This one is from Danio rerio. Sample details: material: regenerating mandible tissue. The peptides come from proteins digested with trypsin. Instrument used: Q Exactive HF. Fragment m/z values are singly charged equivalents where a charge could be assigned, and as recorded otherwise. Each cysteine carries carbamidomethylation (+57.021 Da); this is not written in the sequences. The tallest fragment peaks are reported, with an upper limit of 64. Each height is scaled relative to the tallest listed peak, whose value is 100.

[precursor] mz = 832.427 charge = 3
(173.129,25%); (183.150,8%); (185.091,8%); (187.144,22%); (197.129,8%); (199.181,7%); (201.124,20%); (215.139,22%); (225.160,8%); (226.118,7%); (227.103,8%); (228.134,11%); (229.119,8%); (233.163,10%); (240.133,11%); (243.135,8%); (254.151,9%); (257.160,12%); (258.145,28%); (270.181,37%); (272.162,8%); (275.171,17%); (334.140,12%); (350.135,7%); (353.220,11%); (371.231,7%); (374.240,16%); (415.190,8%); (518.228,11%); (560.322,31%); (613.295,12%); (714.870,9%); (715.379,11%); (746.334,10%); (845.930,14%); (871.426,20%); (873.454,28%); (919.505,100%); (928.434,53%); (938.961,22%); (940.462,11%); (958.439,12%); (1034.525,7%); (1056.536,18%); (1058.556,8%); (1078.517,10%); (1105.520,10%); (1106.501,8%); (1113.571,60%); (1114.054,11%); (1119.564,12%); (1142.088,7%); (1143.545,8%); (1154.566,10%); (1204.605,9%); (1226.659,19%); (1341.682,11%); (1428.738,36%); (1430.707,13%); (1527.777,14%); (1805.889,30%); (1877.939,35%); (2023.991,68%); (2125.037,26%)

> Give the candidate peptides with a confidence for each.
VGITTFADYVSDLGHPYVWVQK 99%

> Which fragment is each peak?
919.505 = y7+ | 2023.991 = y17+ | 1113.571 = y9+ | 270.181 = b3+ | 1428.738 = y12+ | 560.322 = y4+ | 1805.889 = y15+ | 258.145 = y2-NH3+ | 2125.037 = y18+ | 938.961 = y16++ | 187.144 = IT-CO internal | 215.139 = IT internal | 201.124 = DL-CO internal | 1226.659 = y10+ | 275.171 = y2+ | 374.240 = y3+ | 1527.777 = y13+ | 845.930 = y14++ | 334.140 = FAD internal | 257.160 = y2-H2O+ | 228.134 = VQ internal | 353.220 = b4-H2O+ | 1341.682 = y11+ | 1154.566 = b11+ | 714.870 = y12++ | 254.151 = GIT-H2O internal | 229.119 = DL internal | 272.162 = GIT internal | 197.129 = IT-H2O internal | 371.231 = b4+ | 350.135 = ADY internal

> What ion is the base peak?
m/z 919.505 is assigned as y7+, that is, the last 7 residues (PYVWVQK), charge 1+.

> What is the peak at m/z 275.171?
The ion observed at m/z 275.171 is y2+. It represents the last 2 residues (QK), charge 1+.

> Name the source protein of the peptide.
THO complex subunit 5 homolog (thoc5, Q6NY52), residues 426 to 447.

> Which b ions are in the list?
b3, b4 and b11.